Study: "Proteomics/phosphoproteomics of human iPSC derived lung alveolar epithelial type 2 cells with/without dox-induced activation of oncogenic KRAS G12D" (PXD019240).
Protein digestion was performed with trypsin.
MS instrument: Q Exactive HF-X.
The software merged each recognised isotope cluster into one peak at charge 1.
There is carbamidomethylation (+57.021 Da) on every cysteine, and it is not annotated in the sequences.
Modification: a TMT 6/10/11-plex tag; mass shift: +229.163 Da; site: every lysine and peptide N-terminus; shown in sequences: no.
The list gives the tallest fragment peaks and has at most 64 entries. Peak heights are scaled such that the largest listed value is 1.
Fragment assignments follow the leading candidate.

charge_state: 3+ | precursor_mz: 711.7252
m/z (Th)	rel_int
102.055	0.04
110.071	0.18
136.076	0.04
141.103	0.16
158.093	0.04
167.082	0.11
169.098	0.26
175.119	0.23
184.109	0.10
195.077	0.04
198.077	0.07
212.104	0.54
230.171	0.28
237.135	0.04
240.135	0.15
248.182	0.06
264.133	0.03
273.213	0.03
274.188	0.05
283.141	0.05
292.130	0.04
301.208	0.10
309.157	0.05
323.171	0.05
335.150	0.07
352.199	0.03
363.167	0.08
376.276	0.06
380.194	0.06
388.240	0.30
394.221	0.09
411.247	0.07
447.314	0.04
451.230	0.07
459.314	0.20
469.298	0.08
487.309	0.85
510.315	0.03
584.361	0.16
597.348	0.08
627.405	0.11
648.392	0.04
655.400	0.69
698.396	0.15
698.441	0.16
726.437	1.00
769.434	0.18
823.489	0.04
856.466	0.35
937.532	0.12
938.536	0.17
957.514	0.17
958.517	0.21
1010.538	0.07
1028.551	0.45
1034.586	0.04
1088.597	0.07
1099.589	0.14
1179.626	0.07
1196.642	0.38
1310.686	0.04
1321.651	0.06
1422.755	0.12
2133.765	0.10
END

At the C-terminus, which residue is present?
Arginine (R).

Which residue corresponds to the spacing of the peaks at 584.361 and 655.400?
The observed gap, 71.039, agrees with the residue mass of alanine (A), 71.037.

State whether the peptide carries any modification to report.
No, there is none to report.

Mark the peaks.
  110.071 imm. H
  141.103 internal PA-CO
  158.093 y1-NH3
  169.098 internal PA
  175.119 y1
  184.109 internal PN-CO
  212.104 internal PN
  230.171 intact tag
  237.135 internal VH
  240.135 internal PAA
  273.213 a1
  274.188 y2
  283.141 internal APN
  301.208 b1
  309.157 internal PNP
  380.194 internal APNP
  388.240 b2
  394.221 y3-NH3
  411.247 y3
  451.230 internal PAAPN
  459.314 a3
  469.298 b3-H2O
  487.309 b3
  510.315 y4
  584.361 b4
  597.348 y5
  627.405 a5
  655.400 b5
  698.396 y6
  698.441 a6
  726.437 b6
  769.434 y7
  823.489 b7
  856.466 y8
  937.532 b8
  957.514 y9
  1010.538 y10-H2O
  1028.551 y10
  1034.586 b9
  1088.597 b10-NH3
  1099.589 y11
  1196.642 y12
  1310.686 y13

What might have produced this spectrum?
ASVPAAPNPAATSATSVHVR (99%)

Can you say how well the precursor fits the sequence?
Since the calculated m/z is 711.7253, the error works out to -0.2 ppm.